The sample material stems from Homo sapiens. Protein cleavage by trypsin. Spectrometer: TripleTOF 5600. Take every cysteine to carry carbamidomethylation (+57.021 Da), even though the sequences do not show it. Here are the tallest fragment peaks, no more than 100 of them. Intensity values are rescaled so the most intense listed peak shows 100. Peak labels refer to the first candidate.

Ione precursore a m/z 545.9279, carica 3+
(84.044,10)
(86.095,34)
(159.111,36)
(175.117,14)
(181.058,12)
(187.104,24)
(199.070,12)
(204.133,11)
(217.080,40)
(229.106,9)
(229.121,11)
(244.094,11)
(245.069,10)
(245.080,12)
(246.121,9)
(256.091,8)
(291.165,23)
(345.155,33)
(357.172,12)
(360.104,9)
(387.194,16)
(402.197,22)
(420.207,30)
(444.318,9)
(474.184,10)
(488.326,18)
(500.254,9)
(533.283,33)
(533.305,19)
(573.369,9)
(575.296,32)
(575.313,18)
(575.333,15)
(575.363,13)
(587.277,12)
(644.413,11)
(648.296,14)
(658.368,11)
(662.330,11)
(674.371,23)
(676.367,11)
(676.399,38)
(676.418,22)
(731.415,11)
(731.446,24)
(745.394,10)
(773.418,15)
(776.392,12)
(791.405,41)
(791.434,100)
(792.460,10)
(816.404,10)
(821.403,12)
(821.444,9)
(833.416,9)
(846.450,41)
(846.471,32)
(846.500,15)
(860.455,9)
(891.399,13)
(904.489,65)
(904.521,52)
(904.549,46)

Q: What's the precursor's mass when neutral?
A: Take the m/z, subtract 1.00728, multiply what remains by 3, and you get 1634.762 Da.

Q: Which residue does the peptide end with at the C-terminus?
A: K (lysine).

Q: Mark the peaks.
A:
* 84.044 = E-H2O immonium
* 86.095 = L/I immonium
* 187.104 = y2-NH3
* 204.133 = y2
* 291.165 = y3
* 345.155 = b3
* 402.197 = y4-H2O
* 420.207 = y4
* 533.283 = y5
* 662.330 = y6
* 776.392 = y7
* 833.416 = y8

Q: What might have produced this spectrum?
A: LACLSEEGNEIESGK
Probability correct: 90%
Other contenders: none found

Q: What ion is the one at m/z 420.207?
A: That's y4 at m/z 420.207, in other words the last 4 residues (ESGK), charge 1+.

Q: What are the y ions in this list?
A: y2, y3, y4, y5, y6, y7 and y8.

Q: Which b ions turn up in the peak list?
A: b3.

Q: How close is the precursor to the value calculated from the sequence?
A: theoretical_mz=545.9225; error=+9.8 ppm.